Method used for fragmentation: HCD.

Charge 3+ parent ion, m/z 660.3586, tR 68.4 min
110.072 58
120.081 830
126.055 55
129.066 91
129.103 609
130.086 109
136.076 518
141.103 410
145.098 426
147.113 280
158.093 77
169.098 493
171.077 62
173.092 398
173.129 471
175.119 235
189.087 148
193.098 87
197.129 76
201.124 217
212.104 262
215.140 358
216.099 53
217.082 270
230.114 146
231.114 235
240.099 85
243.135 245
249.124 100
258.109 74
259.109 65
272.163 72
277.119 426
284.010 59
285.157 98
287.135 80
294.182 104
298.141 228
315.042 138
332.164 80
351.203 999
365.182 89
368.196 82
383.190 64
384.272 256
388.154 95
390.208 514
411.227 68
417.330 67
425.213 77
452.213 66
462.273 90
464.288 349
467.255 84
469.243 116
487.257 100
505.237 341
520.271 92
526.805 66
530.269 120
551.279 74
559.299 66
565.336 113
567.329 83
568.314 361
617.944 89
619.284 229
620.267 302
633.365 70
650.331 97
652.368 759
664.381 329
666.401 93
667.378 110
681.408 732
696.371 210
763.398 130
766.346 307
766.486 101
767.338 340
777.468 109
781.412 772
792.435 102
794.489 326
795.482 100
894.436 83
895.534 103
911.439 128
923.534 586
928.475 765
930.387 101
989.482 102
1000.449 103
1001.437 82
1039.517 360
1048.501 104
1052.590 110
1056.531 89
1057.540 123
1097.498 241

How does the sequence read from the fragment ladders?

A neutral mass of 1978.054 Da follows from the precursor at m/z 660.3586 with charge 3+.

Here is the y series, read from the C-terminus and starting from water plus a proton (19.018):
y1 147.113: +128.095 = K
y2 294.182: +147.069 = F
y3 351.203: +57.021 = G
y4 464.288: +113.085 = L/I
y5 565.336: +101.048 = T
y6 652.368: +87.032 = S
y7 781.412: +129.044 = E
y8 928.475: +147.063 = F
y9 1056.531: +128.056 = Q
Going from the last y ion to the whole peptide (MH+): 922.53 = an unread stretch

b series, N-terminal residue first, counted from a proton (1.007):
b? 384.272: +383.265 = an unread stretch
b? 681.408: +297.136 = an unread stretch
b? 794.489: +113.081 = L/I
b? 923.534: +129.045 = E

Combined: {383.265}{297.136}LEQFESTLGFK. These steps give only the mass of each gap. L is written for L/I.

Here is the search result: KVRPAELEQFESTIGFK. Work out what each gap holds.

The gap of 383.265 is KVR, calculated 383.264.
The gap of 297.136 is PAE, calculated 297.132.
Its calculated mass is 1978.052 Da, and the precursor gives 1978.054.

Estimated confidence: firm, 99%
Explained peaks: 120.081 imm(F) | 129.103 y1-18 | 130.086 y1-17 | 147.113 y1 | 272.163 internal TIG | 294.182 y2 | 298.141 internal PAE | 351.203 y3 | 384.272 b3 | 411.227 internal PAEL | 462.273 b8^2+ | 464.288 y4 | 565.336 y5 | 652.368 y6 | 664.381 b6-17 | 681.408 b6 | 763.398 y7-18 | 777.468 b7-17 | 781.412 y7 | 794.489 b7 | 895.534 a8 | 923.534 b8 | 928.475 y8 | 1039.517 y9-17 | 1056.531 y9